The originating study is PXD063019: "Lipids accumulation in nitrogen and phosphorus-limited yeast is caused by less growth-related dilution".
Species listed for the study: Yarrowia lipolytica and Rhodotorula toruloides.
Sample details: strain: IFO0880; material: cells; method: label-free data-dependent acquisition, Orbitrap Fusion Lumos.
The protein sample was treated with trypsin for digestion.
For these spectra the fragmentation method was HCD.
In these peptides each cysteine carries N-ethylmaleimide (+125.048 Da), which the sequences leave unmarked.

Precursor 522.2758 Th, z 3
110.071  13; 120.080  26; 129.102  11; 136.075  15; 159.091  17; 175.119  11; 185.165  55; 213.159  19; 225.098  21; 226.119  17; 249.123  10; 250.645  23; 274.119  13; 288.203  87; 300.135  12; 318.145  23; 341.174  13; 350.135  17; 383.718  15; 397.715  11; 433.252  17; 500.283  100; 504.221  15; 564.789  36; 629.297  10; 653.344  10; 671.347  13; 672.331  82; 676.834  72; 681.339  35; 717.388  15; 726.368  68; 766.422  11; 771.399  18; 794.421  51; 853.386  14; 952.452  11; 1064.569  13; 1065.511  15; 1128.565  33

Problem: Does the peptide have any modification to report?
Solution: Yes, it has oxidation on M6.

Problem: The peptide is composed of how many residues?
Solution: It contains 14 residues.

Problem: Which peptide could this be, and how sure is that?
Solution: {"IVSHPM(+15.99)LVGDPDLR": 0.99}

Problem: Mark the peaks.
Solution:
mz,ion
175.119,y1 +R
288.203,y2 +L
500.283,y4 +PD
250.645,y4++
672.331,y6 +GD
771.399,y7 +V
1128.565,y10 +PM(+15.99)L
564.789,y10++
676.834,y12++ +SH
726.368,y13++ +V
213.159,b2 +IV
681.339,b6
341.174,b6++
794.421,b7 +L
397.715,b7++
1064.569,y10-CH4SO
185.165,a2
653.344,a6
766.422,a7
225.098,int. SH
629.297,int. PM(+15.99)LVGD
110.071,imm H

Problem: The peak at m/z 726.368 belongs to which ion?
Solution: The annotation at m/z 726.368 is y13++, which stands for the last 13 residues (VSHPMLVGDPDLR), charge 2+.